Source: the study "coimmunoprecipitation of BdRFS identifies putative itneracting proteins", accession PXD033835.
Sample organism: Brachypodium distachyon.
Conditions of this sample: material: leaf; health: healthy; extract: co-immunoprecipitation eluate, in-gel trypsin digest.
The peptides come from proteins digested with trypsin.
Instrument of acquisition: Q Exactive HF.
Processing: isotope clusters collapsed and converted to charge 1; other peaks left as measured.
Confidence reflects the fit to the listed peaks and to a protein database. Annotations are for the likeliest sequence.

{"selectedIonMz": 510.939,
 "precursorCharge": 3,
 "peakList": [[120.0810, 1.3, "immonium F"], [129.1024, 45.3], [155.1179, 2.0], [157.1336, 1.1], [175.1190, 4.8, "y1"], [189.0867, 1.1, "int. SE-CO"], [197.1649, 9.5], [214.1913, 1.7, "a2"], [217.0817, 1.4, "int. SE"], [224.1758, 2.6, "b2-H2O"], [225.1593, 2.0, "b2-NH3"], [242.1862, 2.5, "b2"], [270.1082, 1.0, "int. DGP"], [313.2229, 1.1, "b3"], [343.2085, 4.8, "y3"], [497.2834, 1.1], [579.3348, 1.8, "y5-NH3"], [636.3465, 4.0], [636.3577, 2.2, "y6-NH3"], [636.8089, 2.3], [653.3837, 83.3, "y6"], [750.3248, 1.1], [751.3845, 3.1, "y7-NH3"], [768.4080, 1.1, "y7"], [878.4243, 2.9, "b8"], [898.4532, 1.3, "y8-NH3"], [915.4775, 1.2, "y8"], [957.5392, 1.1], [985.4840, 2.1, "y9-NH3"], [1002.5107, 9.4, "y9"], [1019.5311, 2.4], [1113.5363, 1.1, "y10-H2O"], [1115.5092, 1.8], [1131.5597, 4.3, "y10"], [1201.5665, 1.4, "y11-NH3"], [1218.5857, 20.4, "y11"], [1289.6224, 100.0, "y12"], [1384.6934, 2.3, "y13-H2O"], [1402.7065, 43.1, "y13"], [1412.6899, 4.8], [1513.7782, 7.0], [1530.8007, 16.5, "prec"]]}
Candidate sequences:
* KIASESFDGPRPAR (prob. 0.99)
PTMs: none
Monoisotopic mass: 1529.7950 Da
Explained intensity: 79%
Backbone bonds with an ion: 10 of 13
Source protein: Uncharacterized protein (LOC100827723, I1IQE0)
Protein positions: 70-83
Observed mass: 1529.795 Da
Residues the ladder does not order: G9-R11, P12-A13